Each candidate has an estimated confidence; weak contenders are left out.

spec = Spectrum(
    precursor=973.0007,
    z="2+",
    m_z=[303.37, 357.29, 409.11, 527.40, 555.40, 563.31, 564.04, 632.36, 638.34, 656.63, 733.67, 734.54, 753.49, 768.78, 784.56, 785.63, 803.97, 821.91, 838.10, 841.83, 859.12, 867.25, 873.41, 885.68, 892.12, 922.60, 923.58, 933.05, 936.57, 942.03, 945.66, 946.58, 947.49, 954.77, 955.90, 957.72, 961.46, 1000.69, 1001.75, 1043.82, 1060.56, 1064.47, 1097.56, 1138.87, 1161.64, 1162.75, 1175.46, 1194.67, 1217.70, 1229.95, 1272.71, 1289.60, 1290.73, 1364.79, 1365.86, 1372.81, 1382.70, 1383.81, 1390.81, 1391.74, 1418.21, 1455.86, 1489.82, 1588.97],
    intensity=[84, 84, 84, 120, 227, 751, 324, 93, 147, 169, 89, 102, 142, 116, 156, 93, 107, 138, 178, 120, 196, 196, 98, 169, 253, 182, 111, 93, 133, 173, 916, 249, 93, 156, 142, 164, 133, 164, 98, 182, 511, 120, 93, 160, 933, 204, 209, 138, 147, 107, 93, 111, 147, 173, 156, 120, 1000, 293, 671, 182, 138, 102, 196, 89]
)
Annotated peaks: y3 +GVK (303.37); y5 +PY (563.31); y7 +GI (733.67); y9 +PN(deam) (945.66); y10 +D (1060.56); y11 +T (1161.64); y12 +Q (1289.60); y13 +T (1390.81); y14 +V (1489.82); y15 +V (1588.97); y16++ +Q (859.12); b3 +LDQ (357.29); b5 +VV (555.40); b6 +T (656.63); b7 +Q (784.56); b8 +T (885.68); b9 +D (1000.69); b10 +P (1097.56); b13 +N(deam)GI (1382.70); y12-NH3 (1272.71); y13-H2O (1372.81); b6-H2O (638.34); b11-H2O (1194.67); b13-H2O (1364.79); a5 (527.40); b7 iso1 (785.63); y9 iso1 (946.58); b9 iso1 (1001.75); y11 iso1 (1162.75); b13-H2O iso1 (1365.86); b13 iso1 (1383.81); y13 iso1 (1391.74)
Assignment: LDQVVTQTDPN(deam)GIPYGVK
How sure: 95%
Modifications: deamidation on N11
Calculated mass: 1943.9840 Da
Explained intensity: 65%
Observed mass: 1943.987 Da
Order taken from the database: L1-D2, G12-I13, P14-Y15, G16-K18

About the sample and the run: Species in the dataset: Bathymodiolus thermophilus and Bathymodiolus azoricus. Sample details: material: gill tissue. The digesting enzyme was trypsin. Fragment masses are of low resolution, good to about 0.5 m/z.